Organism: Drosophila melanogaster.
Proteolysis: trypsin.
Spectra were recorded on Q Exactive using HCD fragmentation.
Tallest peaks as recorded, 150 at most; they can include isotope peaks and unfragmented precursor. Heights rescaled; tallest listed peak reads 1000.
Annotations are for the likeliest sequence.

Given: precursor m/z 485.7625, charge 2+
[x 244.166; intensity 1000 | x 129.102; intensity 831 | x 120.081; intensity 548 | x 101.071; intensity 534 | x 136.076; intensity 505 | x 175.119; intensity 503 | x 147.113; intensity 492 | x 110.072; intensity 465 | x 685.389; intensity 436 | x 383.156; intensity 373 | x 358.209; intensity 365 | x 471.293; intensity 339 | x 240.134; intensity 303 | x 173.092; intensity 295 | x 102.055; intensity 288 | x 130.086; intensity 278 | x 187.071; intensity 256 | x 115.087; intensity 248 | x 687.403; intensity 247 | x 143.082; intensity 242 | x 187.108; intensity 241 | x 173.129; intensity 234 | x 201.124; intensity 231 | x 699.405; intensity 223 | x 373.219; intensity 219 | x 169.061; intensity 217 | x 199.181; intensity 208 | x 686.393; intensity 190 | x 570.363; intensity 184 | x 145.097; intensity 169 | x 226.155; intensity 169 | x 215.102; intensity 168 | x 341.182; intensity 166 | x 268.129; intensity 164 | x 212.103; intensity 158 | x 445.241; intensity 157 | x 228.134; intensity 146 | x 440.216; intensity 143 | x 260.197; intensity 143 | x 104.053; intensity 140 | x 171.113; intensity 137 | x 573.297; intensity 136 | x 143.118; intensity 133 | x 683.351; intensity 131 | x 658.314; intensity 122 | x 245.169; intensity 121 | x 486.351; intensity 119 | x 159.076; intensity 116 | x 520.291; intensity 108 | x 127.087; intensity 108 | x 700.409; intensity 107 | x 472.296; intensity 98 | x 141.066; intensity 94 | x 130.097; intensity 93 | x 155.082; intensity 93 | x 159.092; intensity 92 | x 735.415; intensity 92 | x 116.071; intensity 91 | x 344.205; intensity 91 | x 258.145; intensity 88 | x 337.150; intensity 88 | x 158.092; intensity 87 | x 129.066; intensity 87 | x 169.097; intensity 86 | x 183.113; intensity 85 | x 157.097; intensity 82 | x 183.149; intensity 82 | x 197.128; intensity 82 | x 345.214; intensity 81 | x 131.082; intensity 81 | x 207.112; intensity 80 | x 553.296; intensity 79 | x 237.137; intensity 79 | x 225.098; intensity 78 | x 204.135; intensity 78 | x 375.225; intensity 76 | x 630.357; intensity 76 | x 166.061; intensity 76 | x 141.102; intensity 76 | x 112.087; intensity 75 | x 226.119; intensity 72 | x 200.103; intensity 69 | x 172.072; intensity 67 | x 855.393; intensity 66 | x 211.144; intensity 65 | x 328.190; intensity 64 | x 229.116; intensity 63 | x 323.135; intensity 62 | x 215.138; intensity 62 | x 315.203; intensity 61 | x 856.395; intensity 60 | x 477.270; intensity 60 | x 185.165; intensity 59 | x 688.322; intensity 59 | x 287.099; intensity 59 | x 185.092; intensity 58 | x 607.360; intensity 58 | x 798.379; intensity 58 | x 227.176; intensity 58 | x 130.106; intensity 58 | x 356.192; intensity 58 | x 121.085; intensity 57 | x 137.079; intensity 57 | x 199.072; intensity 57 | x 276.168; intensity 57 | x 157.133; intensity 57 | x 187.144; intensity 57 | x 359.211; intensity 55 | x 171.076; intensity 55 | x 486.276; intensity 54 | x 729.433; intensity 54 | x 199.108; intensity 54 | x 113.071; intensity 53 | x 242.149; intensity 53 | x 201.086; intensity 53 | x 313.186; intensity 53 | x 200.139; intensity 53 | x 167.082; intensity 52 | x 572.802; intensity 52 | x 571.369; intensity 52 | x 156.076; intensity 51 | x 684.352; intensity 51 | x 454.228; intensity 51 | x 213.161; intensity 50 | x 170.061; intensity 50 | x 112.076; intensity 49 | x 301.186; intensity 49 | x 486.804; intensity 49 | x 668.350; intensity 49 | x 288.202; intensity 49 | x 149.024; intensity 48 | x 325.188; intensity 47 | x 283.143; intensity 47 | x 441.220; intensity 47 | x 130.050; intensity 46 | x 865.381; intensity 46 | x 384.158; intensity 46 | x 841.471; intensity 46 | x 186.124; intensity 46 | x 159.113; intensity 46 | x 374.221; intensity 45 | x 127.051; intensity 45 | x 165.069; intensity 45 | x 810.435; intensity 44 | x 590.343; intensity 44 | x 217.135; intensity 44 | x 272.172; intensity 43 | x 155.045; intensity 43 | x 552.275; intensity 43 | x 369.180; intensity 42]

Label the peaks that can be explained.
147.113 y1 +K | 244.166 y2 +P | 358.209 y3 +N | 471.293 y4 +I | 570.363 y5 +V | 685.389 y6 +D | 841.471 y8 +GV | 187.071 b2 +EG | 129.102 y1-H2O | 130.086 y1-NH3 | 226.155 y2-H2O | 341.182 y3-NH3 | 169.061 b2-H2O | 268.129 b3-H2O | 383.156 b4-H2O | 102.055 a1 | 159.076 a2 | 258.145 a3 | 325.188 internal INP | 245.169 y2 isotope | 359.211 y3 isotope | 384.158 b4-H2O isotope | 472.296 y4 isotope | 571.369 y5 isotope | 686.393 y6 isotope

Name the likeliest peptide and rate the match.
  EGVDVINPK (prob. 0.99)

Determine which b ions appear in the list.
b2.

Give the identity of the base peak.
m/z 244.166 is assigned as y2, that is, the last 2 residues (PK), charge 1+.

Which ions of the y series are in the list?
y1, y2, y3, y4, y5, y6 and y8.